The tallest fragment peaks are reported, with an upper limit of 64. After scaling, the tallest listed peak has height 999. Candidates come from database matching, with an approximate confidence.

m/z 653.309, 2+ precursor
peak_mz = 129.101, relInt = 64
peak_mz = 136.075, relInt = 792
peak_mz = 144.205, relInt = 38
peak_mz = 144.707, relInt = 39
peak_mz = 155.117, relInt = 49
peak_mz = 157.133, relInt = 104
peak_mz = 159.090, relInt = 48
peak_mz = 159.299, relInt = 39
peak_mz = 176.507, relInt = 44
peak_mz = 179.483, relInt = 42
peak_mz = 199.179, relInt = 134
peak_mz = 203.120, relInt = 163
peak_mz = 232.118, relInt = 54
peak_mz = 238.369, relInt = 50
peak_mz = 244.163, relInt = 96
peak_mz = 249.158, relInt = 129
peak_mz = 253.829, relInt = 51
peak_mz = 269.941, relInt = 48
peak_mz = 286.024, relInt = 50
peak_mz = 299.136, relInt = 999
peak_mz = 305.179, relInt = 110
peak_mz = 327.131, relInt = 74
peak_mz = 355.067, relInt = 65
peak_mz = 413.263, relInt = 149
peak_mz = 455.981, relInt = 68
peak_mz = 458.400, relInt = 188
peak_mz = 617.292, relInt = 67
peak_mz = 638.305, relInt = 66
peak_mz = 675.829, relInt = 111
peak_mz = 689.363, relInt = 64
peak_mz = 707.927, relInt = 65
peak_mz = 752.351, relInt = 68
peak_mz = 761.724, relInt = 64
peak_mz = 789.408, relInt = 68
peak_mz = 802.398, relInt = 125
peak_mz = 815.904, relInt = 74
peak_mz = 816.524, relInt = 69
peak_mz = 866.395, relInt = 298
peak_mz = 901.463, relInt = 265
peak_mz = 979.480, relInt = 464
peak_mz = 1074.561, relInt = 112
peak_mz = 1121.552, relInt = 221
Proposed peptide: YYLNNFADGTK
Probability correct: 99%
Lower-ranked matches: nothing close
Calculated mass: 1304.6037 Da | Matched intensity: 50% | Observed mass: 1304.603 Da
Assigned peaks: 129.10 y1-H2O, 136.08 immonium Y, 299.14 a2, 305.18 y3, 327.13 b2, 638.31 y6, 752.35 y7, 866.40 y8, 979.48 y9

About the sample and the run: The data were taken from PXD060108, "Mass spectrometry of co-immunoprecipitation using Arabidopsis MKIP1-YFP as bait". Species sampled: Arabidopsis thaliana. Recorded for this sample: strain: Col-0; extract: anti-YFP co-immunoprecipitate. Proteins were digested with trypsin. Acquisition instrument: Q Exactive. Peaks come from MaxQuant's processed lists, in which most multiply charged fragments are given as 1+.